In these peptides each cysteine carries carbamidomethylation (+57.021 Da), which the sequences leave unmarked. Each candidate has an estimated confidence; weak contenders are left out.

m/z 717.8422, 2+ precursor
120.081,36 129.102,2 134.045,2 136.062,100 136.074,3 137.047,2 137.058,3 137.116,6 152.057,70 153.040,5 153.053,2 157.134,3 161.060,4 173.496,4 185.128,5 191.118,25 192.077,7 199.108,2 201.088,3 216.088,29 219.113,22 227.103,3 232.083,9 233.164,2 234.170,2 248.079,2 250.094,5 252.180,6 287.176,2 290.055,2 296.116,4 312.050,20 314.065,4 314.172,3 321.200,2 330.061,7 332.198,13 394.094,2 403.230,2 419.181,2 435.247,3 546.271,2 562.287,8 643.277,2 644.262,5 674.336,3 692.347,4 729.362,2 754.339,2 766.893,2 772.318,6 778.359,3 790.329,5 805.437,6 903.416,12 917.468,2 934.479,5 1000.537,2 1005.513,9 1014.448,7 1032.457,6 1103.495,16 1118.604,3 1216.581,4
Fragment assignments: 252.18: y2 +PK[+8.0142], 419.18: y3 +S[+79.9663], 790.33: y6 +EQN, 903.42: y7 +L, 1032.46: y8 +E, 1103.50: y9 +A, 1216.58: y10 +L, 219.11: b2 +AF, 332.20: b3 +L, 403.23: b4 +A, 137.12: y1-18, 234.17: y2-18, 321.20: y3-98, 435.25: y4-98, 643.28: y5-18, 644.26: y5-17, 692.35: y6-98, 772.32: y6-18, 805.44: y7-98, 934.48: y8-98, 1014.45: y8-18, 1005.51: y9-98, 1118.60: y10-98, 191.12: a2, 314.17: internal-LAE, 120.08: F immonium
Likeliest peptide: AFLAELEQNS[+79.9663]PK[+8.0142], probability 0.99
Modified residues: phosphorylation on S10 and a heavy SILAC label on K12
Calculated mass: 1433.6683 Da
Error: +1.1 ppm
Taxon: Homo sapiens
Measured neutral mass: 1433.670 Da
Residues the ladder does not order: A1-F2, E7-N9, P11-K12

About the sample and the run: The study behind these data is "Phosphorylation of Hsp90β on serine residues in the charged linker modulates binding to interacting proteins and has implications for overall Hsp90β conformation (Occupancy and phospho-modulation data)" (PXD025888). Organism: Homo sapiens. The measurements were made on Orbitrap Fusion.